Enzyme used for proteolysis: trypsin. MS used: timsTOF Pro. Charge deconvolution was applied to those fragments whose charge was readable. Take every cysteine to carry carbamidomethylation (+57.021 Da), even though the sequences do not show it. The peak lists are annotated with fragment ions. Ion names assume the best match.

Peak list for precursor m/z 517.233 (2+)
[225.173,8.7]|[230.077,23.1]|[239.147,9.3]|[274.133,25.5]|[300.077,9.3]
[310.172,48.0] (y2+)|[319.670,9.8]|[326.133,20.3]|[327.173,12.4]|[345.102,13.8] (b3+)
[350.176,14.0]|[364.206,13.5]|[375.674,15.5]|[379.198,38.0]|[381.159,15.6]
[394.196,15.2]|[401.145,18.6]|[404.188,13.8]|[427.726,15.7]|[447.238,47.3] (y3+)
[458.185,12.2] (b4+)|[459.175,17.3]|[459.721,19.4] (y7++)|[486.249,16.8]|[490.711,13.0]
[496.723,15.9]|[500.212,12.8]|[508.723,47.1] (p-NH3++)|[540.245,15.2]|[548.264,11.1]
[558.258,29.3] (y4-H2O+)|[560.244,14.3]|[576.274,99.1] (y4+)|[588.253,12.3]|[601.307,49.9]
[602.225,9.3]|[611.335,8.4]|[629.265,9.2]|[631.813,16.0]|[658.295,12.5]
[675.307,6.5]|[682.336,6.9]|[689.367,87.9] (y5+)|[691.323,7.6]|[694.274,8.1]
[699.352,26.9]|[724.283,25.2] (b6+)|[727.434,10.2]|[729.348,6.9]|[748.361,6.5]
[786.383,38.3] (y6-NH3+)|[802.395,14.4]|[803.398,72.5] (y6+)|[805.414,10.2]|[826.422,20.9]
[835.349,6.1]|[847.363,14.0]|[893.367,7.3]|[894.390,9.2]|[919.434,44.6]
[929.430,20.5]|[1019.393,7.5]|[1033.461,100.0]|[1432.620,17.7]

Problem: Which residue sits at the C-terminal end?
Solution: K, lysine.

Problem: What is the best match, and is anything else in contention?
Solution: DDNLEHYK
How sure: 99%

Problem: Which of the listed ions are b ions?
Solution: b3, b4 and b6.

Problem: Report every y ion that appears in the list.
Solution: y2, y3, y4, y5, y6 and y7.